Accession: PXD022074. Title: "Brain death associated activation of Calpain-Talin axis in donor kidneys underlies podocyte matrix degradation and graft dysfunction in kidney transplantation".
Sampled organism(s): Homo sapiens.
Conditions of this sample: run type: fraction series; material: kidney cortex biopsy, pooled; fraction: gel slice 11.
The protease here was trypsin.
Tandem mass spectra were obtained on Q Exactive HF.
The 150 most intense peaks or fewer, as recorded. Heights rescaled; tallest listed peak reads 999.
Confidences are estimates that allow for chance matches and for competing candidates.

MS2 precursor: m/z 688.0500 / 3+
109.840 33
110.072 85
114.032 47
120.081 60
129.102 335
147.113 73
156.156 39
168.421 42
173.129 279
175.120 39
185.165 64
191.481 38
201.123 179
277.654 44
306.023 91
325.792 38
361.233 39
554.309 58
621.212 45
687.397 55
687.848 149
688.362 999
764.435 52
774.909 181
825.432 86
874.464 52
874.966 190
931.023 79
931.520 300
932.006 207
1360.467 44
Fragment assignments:
| m/z | ion |
|---|---|
| 175.120 | y1 +R |
| 554.309 | y6 |
| 277.654 | y6(2+) |
| 764.435 | y8 +PL |
| 774.909 | y15(2+) |
| 825.432 | y16(2+) +T |
| 874.966 | y17(2+) +V |
| 931.520 | y18(2+) +I |
| 201.123 | b2 +TV |
| 173.129 | a2 |
Hits:
#1 TVIVTPSQ[Deamidated]RDTVPLPPGGAR | likely, 80%
Neutral mass: 2061.128 Da